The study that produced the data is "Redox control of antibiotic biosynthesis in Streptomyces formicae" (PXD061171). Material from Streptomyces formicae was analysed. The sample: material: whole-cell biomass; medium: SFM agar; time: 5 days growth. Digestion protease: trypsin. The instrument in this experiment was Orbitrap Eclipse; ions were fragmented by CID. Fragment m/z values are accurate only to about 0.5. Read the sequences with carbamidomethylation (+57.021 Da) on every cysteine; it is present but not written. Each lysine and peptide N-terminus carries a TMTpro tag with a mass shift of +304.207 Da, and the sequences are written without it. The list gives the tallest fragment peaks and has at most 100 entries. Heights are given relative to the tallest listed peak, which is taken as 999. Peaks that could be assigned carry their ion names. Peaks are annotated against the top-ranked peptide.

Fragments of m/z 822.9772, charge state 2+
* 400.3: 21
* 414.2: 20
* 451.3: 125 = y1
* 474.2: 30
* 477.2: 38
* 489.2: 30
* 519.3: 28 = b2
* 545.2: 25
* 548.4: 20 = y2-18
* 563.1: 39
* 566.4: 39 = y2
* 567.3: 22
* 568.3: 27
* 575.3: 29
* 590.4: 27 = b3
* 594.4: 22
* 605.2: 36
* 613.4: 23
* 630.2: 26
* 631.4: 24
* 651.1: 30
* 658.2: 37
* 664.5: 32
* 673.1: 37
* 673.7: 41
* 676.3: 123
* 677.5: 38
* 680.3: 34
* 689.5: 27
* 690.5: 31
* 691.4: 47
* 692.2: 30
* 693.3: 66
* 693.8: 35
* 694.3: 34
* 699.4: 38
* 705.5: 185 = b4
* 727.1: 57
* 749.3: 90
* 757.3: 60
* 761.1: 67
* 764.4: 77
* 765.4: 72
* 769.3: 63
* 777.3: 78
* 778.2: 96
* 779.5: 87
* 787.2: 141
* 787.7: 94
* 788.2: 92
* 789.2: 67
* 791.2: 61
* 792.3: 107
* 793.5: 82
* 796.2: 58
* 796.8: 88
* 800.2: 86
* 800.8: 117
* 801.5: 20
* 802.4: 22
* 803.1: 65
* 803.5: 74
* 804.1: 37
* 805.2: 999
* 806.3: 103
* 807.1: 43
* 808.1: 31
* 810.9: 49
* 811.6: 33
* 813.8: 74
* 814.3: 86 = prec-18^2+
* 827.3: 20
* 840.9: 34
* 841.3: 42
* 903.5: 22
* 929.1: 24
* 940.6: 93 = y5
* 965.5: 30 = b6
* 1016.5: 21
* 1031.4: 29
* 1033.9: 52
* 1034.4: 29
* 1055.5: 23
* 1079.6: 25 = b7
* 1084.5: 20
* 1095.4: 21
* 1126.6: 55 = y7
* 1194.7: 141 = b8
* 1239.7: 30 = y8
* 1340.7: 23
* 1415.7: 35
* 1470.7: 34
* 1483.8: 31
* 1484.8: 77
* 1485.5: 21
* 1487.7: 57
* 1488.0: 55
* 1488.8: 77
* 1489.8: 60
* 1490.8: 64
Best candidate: TLADIFNDK (prob. 90%)
Modified residues: only the fixed ones; Formula: C62[13C]14H123N13[15N]4O22; Error: +1.1 ppm; Share of listed intensity explained: 14%; Cleavages seen: 7 of 8; Protein match: Phosphate-binding protein (KY5_3809, A0A291QBG6); Species: Streptomyces formicae; Neutral mass: 1643.940 Da; Stretches of unproven order: I5-F6